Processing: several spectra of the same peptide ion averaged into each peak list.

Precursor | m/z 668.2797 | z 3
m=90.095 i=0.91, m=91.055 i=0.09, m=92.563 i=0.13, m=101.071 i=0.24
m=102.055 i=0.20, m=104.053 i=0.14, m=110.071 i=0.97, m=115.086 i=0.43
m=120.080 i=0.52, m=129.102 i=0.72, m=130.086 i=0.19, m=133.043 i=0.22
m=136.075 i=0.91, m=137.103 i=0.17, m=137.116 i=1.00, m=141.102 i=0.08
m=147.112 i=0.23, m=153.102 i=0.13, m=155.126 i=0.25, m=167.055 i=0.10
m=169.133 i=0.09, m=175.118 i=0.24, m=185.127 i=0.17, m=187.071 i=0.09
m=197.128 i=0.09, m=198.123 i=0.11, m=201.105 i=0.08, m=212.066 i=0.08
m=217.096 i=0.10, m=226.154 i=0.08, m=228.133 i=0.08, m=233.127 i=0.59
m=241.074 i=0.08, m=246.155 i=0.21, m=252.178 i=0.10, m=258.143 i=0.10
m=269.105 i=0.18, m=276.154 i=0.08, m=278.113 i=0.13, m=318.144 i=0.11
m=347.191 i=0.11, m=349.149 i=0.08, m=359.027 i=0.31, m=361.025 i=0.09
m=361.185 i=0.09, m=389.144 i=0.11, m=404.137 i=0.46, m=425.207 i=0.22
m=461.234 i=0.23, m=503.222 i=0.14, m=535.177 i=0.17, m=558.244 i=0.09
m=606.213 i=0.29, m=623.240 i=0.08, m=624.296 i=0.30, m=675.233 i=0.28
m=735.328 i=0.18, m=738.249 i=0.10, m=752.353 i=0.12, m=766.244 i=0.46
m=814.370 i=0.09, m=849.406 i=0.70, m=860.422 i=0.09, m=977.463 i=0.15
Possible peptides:
1. YCHMAC(cam)PYGAPQYNAEK	99%
Mods: carbamidomethylation on C6 | Molecular formula: C87H123N23O26S3 | Share of listed intensity explained: 51% | Species: Escherichia coli | Order taken from the database: Y1-H3, P7-Y8, G9-A10
Peaks accounted for: 101.071 is Q immonium, 102.055 is E immonium, 104.053 is M immonium, 110.071 is H immonium, 129.102 is y1-H2O, 130.086 is y1-NH3, 133.043 is C(cam) immonium, 136.075 is Y immonium, 147.112 is y1, 258.143 is y2-H2O, 276.154 is y2, 318.144 is int. PYG, 347.191 is y3, 349.149 is int. YNA, 404.137 is b3, 425.207 is y7++, 461.234 is y4, 503.222 is int. PQYN, 535.177 is b4, 606.213 is b5, 624.296 is y5, 735.328 is y6-NH3, 738.249 is a6, 752.353 is y6, 766.244 is b6, 849.406 is y7, 977.463 is y9

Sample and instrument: Species of origin: Escherichia coli. Peptide fragmentation: HCD.